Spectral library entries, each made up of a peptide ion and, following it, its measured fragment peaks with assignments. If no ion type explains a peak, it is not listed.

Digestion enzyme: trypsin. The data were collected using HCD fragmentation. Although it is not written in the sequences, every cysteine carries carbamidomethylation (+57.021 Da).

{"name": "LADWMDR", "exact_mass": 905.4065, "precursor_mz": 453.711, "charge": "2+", "peaks": [[157.1332, 50, "a2"], [159.0916, 28, "immonium W"], [175.1193, 53, "y1"], [185.1287, 11, "b2"], [274.1171, 7, "int(DW-28)"], [302.1139, 11, "int(DW)"], [304.1331, 8, "y4^2"], [404.1559, 7, "y3-17"], [421.1875, 27, "y3"], [607.2649, 65, "y4"], [722.2913, 100, "y5"], [793.3271, 67, "y6"]]}
Conf.: 0.99

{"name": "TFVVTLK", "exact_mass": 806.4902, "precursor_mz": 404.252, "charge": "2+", "peaks": [[147.1125, 18, "y1"], [171.1489, 4, "int(VV-28)"], [199.1436, 8, "int(VV)"], [219.1486, 7, "int(FV-28)"], [221.1280, 100, "a2"], [247.1441, 4, "int(FV)"], [249.1229, 19, "b2"], [260.1964, 20, "y2"], [282.1806, 9, "int(VVT-18)"], [300.1905, 14, "int(VVT)"], [361.2437, 27, "y3"], [442.2992, 3, "y4-18"], [460.3123, 21, "y4"], [541.3696, 3, "y5-18"], [559.3806, 50, "y5"], [706.4484, 11, "y6"]]}
Conf.: 0.99

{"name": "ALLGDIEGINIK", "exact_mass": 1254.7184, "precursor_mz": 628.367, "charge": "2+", "peaks": [[147.1127, 9, "y1"], [157.1337, 90, "a2"], [171.1128, 11, "int(LG)"], [185.1287, 79, "b2"], [200.1391, 7, "int(IN-28)"], [228.1337, 8, "int(IN)"], [285.1562, 11, "int(GIN)"], [286.1393, 33, "int(LGD)"], [298.2130, 7, "b3"], [357.2145, 8, "y3-17"], [374.2396, 39, "y3"], [399.2244, 6, "int(LLGD)"], [414.1990, 6, "int(EGIN)"], [415.1847, 8, "int(GDIE)"], [544.3457, 49, "y5"], [655.3831, 7, "y6-18"], [673.3879, 47, "y6"], [786.4724, 33, "y7"], [901.4978, 24, "y8"], [958.5198, 100, "y9"], [1071.6034, 46, "y10"]]}
Conf.: 0.99

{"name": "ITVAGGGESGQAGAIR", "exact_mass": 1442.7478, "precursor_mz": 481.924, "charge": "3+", "peaks": [[145.0605, 10, "int(SG)"], [158.0921, 14, "y1-17"], [171.1124, 6, "int(VA)"], [173.1281, 13, "int(TV-28)"], [175.1188, 31, "y1"], [186.0869, 20, "int(GQ)"], [187.0715, 11, "int(GE)"], [187.1438, 21, "a2"], [197.1280, 21, "b2-18"], [201.1227, 7, "int(TV)"], [215.1384, 30, "b2"], [271.1746, 10, "y2-17"], [273.1185, 12, "int(SGQ)"], [288.2025, 31, "y2"], [296.1967, 20, "b3-18"], [359.2392, 12, "y3"], [416.2603, 92, "y4"], [487.2978, 100, "y5"], [598.3306, 17, "y6-17"], [615.3583, 23, "y6"], [655.3508, 11, "y7-17"], [672.3773, 32, "y7"], [759.4091, 36, "y8"], [1059.5182, 14, "y12"], [1130.5553, 6, "y13"]]}
Conf.: 0.99